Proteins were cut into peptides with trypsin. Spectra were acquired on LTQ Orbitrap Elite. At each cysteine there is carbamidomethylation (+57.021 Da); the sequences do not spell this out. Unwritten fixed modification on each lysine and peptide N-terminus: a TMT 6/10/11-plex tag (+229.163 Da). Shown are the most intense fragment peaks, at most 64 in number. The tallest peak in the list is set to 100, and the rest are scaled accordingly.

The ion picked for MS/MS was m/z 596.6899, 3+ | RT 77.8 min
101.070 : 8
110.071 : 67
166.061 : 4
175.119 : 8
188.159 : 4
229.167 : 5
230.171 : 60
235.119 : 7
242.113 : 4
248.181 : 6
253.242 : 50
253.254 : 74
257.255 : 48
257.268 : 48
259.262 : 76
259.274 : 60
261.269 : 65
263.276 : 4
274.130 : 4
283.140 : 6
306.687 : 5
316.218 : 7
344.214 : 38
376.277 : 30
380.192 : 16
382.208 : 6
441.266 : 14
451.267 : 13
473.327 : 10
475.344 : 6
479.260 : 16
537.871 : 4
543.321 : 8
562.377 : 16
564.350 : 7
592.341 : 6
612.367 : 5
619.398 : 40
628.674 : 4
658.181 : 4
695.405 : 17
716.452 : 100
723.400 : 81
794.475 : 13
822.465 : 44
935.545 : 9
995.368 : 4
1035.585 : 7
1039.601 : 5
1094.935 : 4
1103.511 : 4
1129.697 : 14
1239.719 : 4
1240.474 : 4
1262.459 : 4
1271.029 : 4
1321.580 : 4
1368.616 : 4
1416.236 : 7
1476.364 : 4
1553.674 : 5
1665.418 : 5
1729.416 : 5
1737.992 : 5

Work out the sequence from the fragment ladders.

With m/z 596.6899 and charge 3+, the precursor has a neutral mass of 1787.048 Da.

The y series is read from the C-terminus and starts from water plus a proton (19.018):
y1 376.277: +357.259 = K(+229.16)
y2 475.344: +99.067 = V
y3 562.377: +87.033 = S
y4 619.398: +57.021 = G
y5 716.452: +97.054 = P
MH+ minus the last y ion: 1071.60 = a gap, not read here

b series, N-terminal residue first, counted from a proton (1.007):
b1 344.214: +343.207 = N with the terminal +229.16
b2 441.266: +97.052 = P
b ion 723.400: +282.134 = a gap, not read here
b ion 822.465: +99.065 = V
b ion 935.545: +113.080 = L/I

Given the precursor mass, the b ion at 935.545 and the y ion at 716.452 break bonds that are 137.07 apart: H

Partial sequence: NP[gap 282.134]VLHPGSVK. Each L may be isoleucine.

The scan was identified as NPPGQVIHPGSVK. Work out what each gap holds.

PGQ accounts for the 282.134 gap (calc. 282.133).
Its calculated mass is 1787.046 Da, and the precursor gives 1787.048.

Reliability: confident
Ions assigned: 101.070 = immonium Q, 110.071 = immonium H, 230.171 = tag ion, 242.113 = internal PGS, 283.140 = internal PGQ, 316.218 = a1, 344.214 = b1, 376.277 = y1, 380.192 = internal PPGQ, 382.208 = internal PGQV, 441.266 = b2, 475.344 = y2, 479.260 = internal PPGQV, 562.377 = y3, 619.398 = y4, 695.405 = a5, 716.452 = y5, 723.400 = b5, 794.475 = a6, 822.465 = b6, 935.545 = b7